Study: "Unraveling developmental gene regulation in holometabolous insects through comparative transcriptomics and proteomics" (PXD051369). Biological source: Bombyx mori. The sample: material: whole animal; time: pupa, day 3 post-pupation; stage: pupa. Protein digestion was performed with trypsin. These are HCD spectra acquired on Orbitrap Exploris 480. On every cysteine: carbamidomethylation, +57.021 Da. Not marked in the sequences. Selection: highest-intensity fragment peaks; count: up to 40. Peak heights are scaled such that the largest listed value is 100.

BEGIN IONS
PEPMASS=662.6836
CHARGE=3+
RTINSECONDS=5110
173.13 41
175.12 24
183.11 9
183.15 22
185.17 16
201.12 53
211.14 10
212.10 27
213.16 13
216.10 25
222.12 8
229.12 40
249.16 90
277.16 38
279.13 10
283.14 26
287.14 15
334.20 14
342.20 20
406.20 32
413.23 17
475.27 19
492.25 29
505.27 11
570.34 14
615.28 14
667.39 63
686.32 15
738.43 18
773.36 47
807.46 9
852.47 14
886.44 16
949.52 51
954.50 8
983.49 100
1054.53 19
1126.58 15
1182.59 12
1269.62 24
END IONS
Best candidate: YIEVLVSGAAPLSASDTHR, probability 0.99
Precursor mass error: +3.6 ppm; Matched intensity: 72%; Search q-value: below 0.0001; Organism: Bombyx mori; Measured neutral mass: 1985.029 Da; Residues whose order the peaks leave open: Y1-I2, L5-V6, G8-A9, S15-D16, T17-H18
Fragment ions:
y9 983.49
a2 249.16
internal LS 201.12
y7 773.36
internal LS-CO 173.13
internal EV 229.12
b2 277.16
b3 406.20
y9^2 492.25
internal SGA 216.10
y13 1269.62
y1 175.12
internal PL-CO 183.15
internal IEV 342.20
y10 1054.53
y3 413.23
y8 886.44
internal VL-CO 185.17
y6 686.32
internal SGAA 287.14
y5 615.28
internal VL 213.16
y12 1182.59
b4 505.27
internal PL 211.14
internal LS-H2O 183.11